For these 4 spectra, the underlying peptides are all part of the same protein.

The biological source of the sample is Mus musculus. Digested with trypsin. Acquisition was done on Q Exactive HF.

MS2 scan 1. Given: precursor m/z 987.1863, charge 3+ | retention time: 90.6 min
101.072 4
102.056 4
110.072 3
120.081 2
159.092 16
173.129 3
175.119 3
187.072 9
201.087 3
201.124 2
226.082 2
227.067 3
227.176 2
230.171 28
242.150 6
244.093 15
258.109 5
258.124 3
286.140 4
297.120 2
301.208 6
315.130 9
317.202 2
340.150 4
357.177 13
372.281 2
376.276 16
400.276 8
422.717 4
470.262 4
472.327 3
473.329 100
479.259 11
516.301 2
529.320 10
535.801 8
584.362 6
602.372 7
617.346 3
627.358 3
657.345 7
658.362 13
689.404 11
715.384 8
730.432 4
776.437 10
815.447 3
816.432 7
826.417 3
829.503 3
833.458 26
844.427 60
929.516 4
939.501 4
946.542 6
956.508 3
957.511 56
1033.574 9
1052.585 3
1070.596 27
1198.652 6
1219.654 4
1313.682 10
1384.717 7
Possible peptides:
  [TMT6plex]-AVEEGELLQDAVGEAWSLGSSEPK[TMT6plex], confident, 99%
Peak identities:
101.072 4 imm Q
102.056 4 imm E
110.072 3 ?
120.081 2 ?
159.092 16 imm W
173.129 3 int. SL-CO
175.119 3 ?
187.072 9 int. EG
201.087 3 int. EA
201.124 2 int. SL
226.082 2 ?
227.067 3 ?
227.176 2 int. LL
230.171 28 whole tag
242.150 6 int. LQ
244.093 15 int. QD
258.109 5 int. GEA
258.124 3 int. AW
286.140 4 int. DAV
297.120 2 ?
301.208 6 b1
315.130 9 int. QDA
317.202 2 ?
340.150 4 ?
357.177 13 int. LQD
372.281 2 a2
376.276 16 y1
400.276 8 b2
422.717 4 ?
470.262 4 int. LLQD
472.327 3 ?
473.329 100 y2
479.259 11 ?
516.301 2 ?
529.320 10 b3
535.801 8 ?
584.362 6 y3-H2O
602.372 7 y3
617.346 3 ?
627.358 3 ?
657.345 7 ?
658.362 13 b4
689.404 11 y4
715.384 8 b5
730.432 4 ?
776.437 10 y5
815.447 3 y6-H2O
816.432 7 y6-NH3
826.417 3 b6-H2O
829.503 3 ?
833.458 26 y6
844.427 60 b6
929.516 4 y7-NH3
939.501 4 b7-H2O
946.542 6 y7
956.508 3 ?
957.511 56 b7
1033.574 9 y8
1052.585 3 b8-H2O
1070.596 27 b8
1198.652 6 b9
1219.654 4 y9
1313.682 10 b10
1384.717 7 b11

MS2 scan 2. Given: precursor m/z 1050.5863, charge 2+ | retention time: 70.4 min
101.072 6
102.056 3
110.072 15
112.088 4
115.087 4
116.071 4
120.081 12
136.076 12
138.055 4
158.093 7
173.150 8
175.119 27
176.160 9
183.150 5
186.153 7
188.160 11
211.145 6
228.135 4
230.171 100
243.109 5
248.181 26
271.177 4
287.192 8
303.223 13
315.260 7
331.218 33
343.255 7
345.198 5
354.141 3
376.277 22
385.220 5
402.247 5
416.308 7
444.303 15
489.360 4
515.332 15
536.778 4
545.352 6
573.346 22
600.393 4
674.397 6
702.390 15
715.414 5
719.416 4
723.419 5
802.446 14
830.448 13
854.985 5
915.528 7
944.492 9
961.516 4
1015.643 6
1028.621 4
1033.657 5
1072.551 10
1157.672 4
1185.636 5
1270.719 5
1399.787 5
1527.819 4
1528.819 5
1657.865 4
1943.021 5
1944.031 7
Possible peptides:
  [TMT6plex]-TLEEQNQLLSAELGGLR, confident, 99%
Peak identities:
101.072 6 imm Q
102.056 3 imm E
110.072 15 ?
112.088 4 imm R-NH3
115.087 4 ?
116.071 4 ?
120.081 12 ?
136.076 12 ?
138.055 4 ?
158.093 7 y1-NH3
173.150 8 ?
175.119 27 y1
176.160 9 ?
183.150 5 ?
186.153 7 ?
188.160 11 ?
211.145 6 ?
228.135 4 int. LGG
230.171 100 whole tag
243.109 5 int. QN
248.181 26 ?
271.177 4 y2-NH3
287.192 8 ?
303.223 13 a1
315.260 7 ?
331.218 33 b1
343.255 7 ?
345.198 5 ?
354.141 3 ?
376.277 22 ?
385.220 5 y4-NH3
402.247 5 y4
416.308 7 a2
444.303 15 b2
489.360 4 ?
515.332 15 y5
536.778 4 ?
545.352 6 a3
573.346 22 b3
600.393 4 ?
674.397 6 a4
702.390 15 b4
715.414 5 y7
719.416 4 ?
723.419 5 ?
802.446 14 y8
830.448 13 b5
854.985 5 ?
915.528 7 y9
944.492 9 b6
961.516 4 ?
1015.643 6 ?
1028.621 4 y10
1033.657 5 ?
1072.551 10 b7
1157.672 4 ?
1185.636 5 b8
1270.719 5 y12
1399.787 5 ?
1527.819 4 y14
1528.819 5 y14 M+1
1657.865 4 ?
1943.021 5 ?
1944.031 7 ?

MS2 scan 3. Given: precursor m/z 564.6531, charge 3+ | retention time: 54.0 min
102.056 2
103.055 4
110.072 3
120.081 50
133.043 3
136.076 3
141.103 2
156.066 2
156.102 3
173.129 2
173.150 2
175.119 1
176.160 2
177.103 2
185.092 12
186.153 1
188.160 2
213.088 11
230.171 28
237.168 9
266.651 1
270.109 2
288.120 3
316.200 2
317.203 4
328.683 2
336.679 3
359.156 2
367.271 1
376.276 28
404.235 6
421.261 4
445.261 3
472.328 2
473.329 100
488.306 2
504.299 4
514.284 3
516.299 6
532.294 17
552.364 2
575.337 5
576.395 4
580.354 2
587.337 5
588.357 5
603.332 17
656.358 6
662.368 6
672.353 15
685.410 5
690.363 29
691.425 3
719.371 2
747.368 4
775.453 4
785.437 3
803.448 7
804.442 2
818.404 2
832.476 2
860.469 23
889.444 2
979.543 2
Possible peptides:
  [TMT6plex]-SSQASLGFPDPK[TMT6plex], confident, 99%
Peak identities:
102.056 2 ?
103.055 4 ?
110.072 3 ?
120.081 50 imm F
133.043 3 ?
136.076 3 ?
141.103 2 ?
156.066 2 ?
156.102 3 ?
173.129 2 ?
173.150 2 ?
175.119 1 ?
176.160 2 ?
177.103 2 ?
185.092 12 int. PD-CO
186.153 1 ?
188.160 2 ?
213.088 11 int. PD
230.171 28 whole tag
237.168 9 y2++
266.651 1 ?
270.109 2 ?
288.120 3 ?
316.200 2 ?
317.203 4 b1
328.683 2 ?
336.679 3 ?
359.156 2 ?
367.271 1 ?
376.276 28 y1
404.235 6 b2
421.261 4 ?
445.261 3 ?
472.328 2 ?
473.329 100 y2
488.306 2 ?
504.299 4 a3
514.284 3 b3-H2O
516.299 6 ?
532.294 17 b3
552.364 2 ?
575.337 5 a4
576.395 4 ?
580.354 2 ?
587.337 5 ?
588.357 5 y3
603.332 17 b4
656.358 6 ?
662.368 6 a5
672.353 15 b5-H2O
685.410 5 y4
690.363 29 b5
691.425 3 ?
719.371 2 ?
747.368 4 ?
775.453 4 a6
785.437 3 b6-H2O
803.448 7 b6
804.442 2 ?
818.404 2 ?
832.476 2 y5
860.469 23 b7
889.444 2 ?
979.543 2 ?

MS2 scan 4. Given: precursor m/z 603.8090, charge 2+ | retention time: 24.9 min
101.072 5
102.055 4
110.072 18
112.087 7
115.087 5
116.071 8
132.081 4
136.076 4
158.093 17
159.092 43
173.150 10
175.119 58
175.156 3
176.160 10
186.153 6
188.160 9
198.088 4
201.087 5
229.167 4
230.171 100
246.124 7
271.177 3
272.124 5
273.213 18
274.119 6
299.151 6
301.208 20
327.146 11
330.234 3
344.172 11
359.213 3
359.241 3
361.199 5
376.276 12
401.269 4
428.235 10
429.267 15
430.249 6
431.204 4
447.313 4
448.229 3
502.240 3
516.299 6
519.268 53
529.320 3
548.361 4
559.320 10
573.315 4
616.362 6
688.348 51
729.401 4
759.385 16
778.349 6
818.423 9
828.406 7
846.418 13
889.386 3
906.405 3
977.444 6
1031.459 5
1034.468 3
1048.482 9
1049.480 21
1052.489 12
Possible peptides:
  [TMT6plex]-AQSGDASWR, confident, 99%
Peak identities:
101.072 5 imm Q
102.055 4 ?
110.072 18 ?
112.087 7 imm R-NH3
115.087 5 ?
116.071 8 ?
132.081 4 ?
136.076 4 ?
158.093 17 y1-NH3
159.092 43 imm W
173.150 10 ?
175.119 58 y1
175.156 3 ?
176.160 10 ?
186.153 6 ?
188.160 9 ?
198.088 4 ?
201.087 5 ?
229.167 4 ?
230.171 100 whole tag
246.124 7 int. SW-CO
271.177 3 ?
272.124 5 ?
273.213 18 a1
274.119 6 int. SW
299.151 6 ?
301.208 20 b1
327.146 11 ?
330.234 3 ?
344.172 11 y2-NH3
359.213 3 ?
359.241 3 ?
361.199 5 y2
376.276 12 ?
401.269 4 a2
428.235 10 ?
429.267 15 b2
430.249 6 ?
431.204 4 y3-NH3
447.313 4 ?
448.229 3 y3
502.240 3 y4-NH3
516.299 6 b3
519.268 53 y4
529.320 3 ?
548.361 4 ?
559.320 10 ?
573.315 4 b4
616.362 6 ?
688.348 51 b5
729.401 4 ?
759.385 16 b6
778.349 6 y7
818.423 9 a7
828.406 7 b7-H2O
846.418 13 b7
889.386 3 y8-NH3
906.405 3 y8
977.444 6 ?
1031.459 5 ?
1034.468 3 ?
1048.482 9 ?
1049.480 21 ?
1052.489 12 ?

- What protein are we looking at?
  Nestin (Nes, Q6P5H2).